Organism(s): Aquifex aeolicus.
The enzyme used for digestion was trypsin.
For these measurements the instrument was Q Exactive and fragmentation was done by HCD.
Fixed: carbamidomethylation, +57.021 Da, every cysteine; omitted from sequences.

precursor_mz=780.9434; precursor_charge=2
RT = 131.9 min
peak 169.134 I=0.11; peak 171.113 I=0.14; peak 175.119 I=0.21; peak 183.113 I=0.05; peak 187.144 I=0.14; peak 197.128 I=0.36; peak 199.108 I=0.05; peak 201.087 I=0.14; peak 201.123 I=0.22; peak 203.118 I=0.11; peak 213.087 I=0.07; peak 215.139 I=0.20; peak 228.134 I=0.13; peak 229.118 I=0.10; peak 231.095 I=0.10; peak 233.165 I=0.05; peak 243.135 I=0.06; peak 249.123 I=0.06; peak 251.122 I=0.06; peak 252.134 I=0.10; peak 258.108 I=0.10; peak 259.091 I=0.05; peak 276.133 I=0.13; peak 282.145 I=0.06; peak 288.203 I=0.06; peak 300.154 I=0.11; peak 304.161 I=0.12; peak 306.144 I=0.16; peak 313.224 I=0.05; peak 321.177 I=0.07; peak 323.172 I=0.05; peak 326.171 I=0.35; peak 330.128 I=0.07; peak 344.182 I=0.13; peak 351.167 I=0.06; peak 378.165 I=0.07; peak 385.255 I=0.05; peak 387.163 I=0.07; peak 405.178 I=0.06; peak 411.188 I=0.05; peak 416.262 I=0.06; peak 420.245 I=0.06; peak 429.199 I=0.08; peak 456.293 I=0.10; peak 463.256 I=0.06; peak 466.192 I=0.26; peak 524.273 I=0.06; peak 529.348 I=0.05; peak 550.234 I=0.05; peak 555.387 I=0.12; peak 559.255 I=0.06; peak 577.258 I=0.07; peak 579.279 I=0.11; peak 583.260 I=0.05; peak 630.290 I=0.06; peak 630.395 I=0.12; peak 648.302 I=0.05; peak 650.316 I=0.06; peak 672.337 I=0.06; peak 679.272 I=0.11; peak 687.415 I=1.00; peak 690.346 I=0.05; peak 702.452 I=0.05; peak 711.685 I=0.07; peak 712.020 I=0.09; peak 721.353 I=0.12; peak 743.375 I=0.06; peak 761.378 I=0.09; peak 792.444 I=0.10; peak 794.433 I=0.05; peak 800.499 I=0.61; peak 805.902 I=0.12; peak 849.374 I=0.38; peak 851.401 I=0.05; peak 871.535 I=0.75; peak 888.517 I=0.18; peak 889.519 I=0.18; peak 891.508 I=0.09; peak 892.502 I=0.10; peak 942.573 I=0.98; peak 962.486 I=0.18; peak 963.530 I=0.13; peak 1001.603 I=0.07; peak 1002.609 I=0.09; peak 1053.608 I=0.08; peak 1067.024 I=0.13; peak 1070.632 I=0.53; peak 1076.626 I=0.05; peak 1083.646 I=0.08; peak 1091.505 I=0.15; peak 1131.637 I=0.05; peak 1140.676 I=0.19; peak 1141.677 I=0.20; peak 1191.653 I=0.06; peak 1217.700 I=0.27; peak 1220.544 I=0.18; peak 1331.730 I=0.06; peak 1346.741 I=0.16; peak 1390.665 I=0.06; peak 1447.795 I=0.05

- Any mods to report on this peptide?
  Nope.

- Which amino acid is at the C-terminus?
  Arginine, symbol R.

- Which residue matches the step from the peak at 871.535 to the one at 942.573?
  The gap comes to 71.038. The residue that fits is alanine (A), residue mass 71.037.

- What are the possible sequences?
  ITEFQAAIGTLQLR (prob. 0.99)

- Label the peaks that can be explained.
  171.11 is int. IG; 175.12 is y1; 187.14 is a2; 197.13 is b2-H2O; 215.14 is b2; 276.13 is int. FQ; 288.20 is y2; 326.17 is b3-H2O; 344.18 is b3; 378.17 is int. TEF; 405.18 is int. EFQ; 416.26 is y3; 529.35 is y4; 630.40 is y5; 672.34 is b6-H2O; 687.42 is y6; 690.35 is b6; 743.38 is b7-H2O; 761.38 is b7; 800.50 is y7; 871.54 is y8; 942.57 is y9; 1053.61 is y10-NH3; 1070.63 is y10; 1217.70 is y11; 1346.74 is y12; 1447.80 is y13
Probably mixed in: EVAEELGEFPLVVK (2+, m/z 779.92): 229.12 is b2; 300.15 is b3; 429.20 is b4; 555.39 is y5; 702.45 is y6; 888.52 is y8; 1001.60 is y9